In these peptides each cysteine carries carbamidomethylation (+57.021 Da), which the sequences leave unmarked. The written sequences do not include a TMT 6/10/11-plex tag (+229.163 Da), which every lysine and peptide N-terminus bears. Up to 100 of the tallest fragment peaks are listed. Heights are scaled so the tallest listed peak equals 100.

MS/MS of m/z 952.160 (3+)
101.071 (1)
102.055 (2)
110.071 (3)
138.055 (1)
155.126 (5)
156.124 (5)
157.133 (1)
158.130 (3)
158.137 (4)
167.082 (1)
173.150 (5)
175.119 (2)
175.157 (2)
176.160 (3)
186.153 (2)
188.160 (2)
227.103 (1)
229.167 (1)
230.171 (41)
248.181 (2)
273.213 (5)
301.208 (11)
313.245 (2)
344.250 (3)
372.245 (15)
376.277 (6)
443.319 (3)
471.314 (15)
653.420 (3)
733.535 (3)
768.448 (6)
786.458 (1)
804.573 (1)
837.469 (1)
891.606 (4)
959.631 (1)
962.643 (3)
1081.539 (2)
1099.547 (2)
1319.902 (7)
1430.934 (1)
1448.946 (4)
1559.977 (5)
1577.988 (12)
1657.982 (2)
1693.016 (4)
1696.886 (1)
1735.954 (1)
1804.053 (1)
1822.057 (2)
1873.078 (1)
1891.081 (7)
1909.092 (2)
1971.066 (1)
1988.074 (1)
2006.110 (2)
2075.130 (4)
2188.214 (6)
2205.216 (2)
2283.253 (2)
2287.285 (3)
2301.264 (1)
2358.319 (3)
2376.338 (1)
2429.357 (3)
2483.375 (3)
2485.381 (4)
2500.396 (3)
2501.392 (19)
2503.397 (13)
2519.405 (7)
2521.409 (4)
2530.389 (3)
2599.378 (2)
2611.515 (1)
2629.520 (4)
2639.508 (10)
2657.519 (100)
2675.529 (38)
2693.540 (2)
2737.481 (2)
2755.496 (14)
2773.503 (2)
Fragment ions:
immonium E	102.055
intact tag	230.171
a1	273.213
b1	301.208
a2	344.250
b2	372.245
y1	376.277
a3	443.319
b3	471.314
b5-H3PO4	653.420
y2	733.535
b6-H3PO4	768.448
y3	804.573
y4	891.606
y5	962.643
y6	1319.902
y7-H2O	1430.934
y7	1448.946
y8-H2O	1559.977
y8	1577.988
y9	1693.016
y10-H2O	1804.053
y10	1822.057
y11-H3PO4	1891.081
y12-H3PO4	2006.110
Match: AAVLS[Phospho]DS[Phospho]EDEEKASAKK, probability 0.99
Modified residues: phosphorylation on S5 and phosphorylation on S7; Chemical formula: C105[13C]16H206N24[15N]4O45P2; Explained intensity: 34%; Backbone bonds with an ion: 13 of 16; Protein: Protein IWS1 homolog (IWS1, Q96ST2); Position in protein: 394-410; Species: Homo sapiens; Precursor neutral mass: 2853.458 Da; Order not shown by the fragments: L4-S7

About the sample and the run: Origin (species): Homo sapiens. Enzyme: trypsin. Acquisition was done on Q Exactive HF-X. The software merged each recognised isotope cluster into one peak at charge 1.